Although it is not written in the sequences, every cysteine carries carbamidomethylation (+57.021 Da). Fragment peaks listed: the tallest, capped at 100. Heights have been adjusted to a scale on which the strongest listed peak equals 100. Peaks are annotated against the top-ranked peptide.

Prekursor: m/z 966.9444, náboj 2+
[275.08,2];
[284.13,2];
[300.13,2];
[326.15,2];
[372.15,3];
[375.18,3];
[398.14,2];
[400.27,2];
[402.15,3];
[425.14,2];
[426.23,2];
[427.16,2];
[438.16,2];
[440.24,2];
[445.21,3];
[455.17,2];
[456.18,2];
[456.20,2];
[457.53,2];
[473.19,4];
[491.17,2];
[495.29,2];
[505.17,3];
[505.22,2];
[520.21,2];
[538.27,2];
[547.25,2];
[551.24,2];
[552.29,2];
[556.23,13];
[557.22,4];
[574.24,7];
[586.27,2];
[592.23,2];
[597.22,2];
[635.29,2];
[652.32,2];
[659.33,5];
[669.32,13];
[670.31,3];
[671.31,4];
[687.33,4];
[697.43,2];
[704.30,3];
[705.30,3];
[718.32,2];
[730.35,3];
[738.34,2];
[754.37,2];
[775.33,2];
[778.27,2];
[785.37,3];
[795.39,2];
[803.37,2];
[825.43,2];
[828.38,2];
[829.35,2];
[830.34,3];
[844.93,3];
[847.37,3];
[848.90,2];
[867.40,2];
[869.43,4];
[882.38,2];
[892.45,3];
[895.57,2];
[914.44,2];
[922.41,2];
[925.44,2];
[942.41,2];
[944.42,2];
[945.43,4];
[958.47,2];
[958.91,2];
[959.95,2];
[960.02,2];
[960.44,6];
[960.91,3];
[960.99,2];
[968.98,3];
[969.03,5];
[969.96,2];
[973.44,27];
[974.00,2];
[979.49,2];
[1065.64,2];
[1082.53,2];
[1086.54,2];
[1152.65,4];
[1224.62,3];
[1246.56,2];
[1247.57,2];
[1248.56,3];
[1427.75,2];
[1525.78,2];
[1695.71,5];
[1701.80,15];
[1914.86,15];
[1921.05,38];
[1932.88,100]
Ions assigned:
704.30	y5+
775.33	y6+ +A
973.44	y8+ +PT
1086.54	y9+ +I
1246.56	y10+ +C
574.24	b6+
687.33	b7+ +L
847.37	b8+ +C
960.44	b9+ +I
671.31	y11-H2O++
456.18	b5-NH3+
556.23	b6-H2O+
557.22	b6-NH3+
669.32	b7-H2O+
670.31	b7-NH3+
829.35	b8-H2O+
830.34	b8-NH3+
1932.88	prec+
1247.57	y10+ isotope
Peptide call: TENGATLCIPTAFCSYK (90%)
Modifications: only the fixed ones
Explained intensity: 45%
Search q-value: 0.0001
From protein: Glutamine synthetase catalytic region (Amuc_1258, B2URJ8)
Location: 150-166
Neutral mass: 1931.874 Da
Residues the ladder does not order: T1-T6, P10-T11, F13-K17

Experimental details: In terms of species, the sample is from Akkermansia muciniphila ATCC BAA-835. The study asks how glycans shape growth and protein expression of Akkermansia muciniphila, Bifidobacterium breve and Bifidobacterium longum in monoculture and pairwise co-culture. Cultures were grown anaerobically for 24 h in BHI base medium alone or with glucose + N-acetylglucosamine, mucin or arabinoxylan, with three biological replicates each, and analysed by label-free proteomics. Conditions of this sample: strain: ATCC BAA-835; treatment: monoculture; medium: BHI base medium; material: cell pellet; time: 24 h. The digest was prepared with trypsin. Acquisition was done on timsTOF Pro.